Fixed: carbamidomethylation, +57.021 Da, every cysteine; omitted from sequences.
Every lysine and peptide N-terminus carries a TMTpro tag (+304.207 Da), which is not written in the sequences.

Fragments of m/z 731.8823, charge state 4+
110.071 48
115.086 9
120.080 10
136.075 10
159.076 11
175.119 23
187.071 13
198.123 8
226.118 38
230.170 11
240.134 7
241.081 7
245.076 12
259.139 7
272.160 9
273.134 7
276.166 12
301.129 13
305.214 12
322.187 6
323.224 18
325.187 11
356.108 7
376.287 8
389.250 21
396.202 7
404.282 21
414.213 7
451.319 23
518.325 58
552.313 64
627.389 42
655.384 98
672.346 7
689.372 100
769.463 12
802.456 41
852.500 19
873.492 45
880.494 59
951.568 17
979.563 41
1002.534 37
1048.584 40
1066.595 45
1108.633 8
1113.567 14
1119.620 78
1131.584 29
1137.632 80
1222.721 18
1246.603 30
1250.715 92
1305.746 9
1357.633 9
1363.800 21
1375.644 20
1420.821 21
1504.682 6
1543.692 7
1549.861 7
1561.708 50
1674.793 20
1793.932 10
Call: VNHPQVSALLGEEDEEALHYLTR
Confidence in the match: very strong
Mods: only the fixed ones; Molecular formula: C122[13C]7H203N33[15N]2O42; Monoisotopic mass: 2923.5000 Da; Bonds covered: 21 of 22; Neutral mass: 2923.500 Da; Specificity: one end was not made by the enzyme; Stretches of unproven order: P4-Q5
Assignments:
110.071 48 imm H
115.086 9 unknown
120.080 10 unknown
136.075 10 imm Y
159.076 11 internal SA
175.119 23 y1
187.071 13 internal GE
198.123 8 internal PQ-CO
226.118 38 internal PQ
230.170 11 unknown
240.134 7 unknown
241.081 7 unknown
245.076 12 internal ED
259.139 7 y2-NH3
272.160 9 internal SAL
273.134 7 internal HY-CO
276.166 12 y2
301.129 13 internal HY
305.214 12 whole tag
322.187 6 internal ALH
323.224 18 unknown
325.187 11 internal PQV
356.108 7 unknown
376.287 8 a1
389.250 21 y3
396.202 7 unknown
404.282 21 b1
414.213 7 internal LHY
451.319 23 unknown
518.325 58 b2
552.313 64 y4
627.389 42 a3
655.384 98 b3
672.346 7 y5-NH3
689.372 100 y5
769.463 12 unknown
802.456 41 y6
852.500 19 a5
873.492 45 y7
880.494 59 b5
951.568 17 a6
979.563 41 b6
1002.534 37 y8
1048.584 40 b7-H2O
1066.595 45 b7
1108.633 8 unknown
1113.567 14 y9-H2O
1119.620 78 b8-H2O
1131.584 29 y9
1137.632 80 b8
1222.721 18 a9
1246.603 30 y10
1250.715 92 b9
1305.746 9 unknown
1357.633 9 y11-H2O
1363.800 21 b10
1375.644 20 y11
1420.821 21 b11
1504.682 6 y12
1543.692 7 y13-H2O
1549.861 7 b12
1561.708 50 y13
1674.793 20 y14
1793.932 10 b14

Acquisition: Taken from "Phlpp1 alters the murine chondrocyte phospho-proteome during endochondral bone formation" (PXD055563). Origin (species): Mus musculus. The sample: material: chondrocytes; extract: total protein (unenriched); fraction: 09. Digestion: trypsin. Acquired on Orbitrap Fusion Lumos.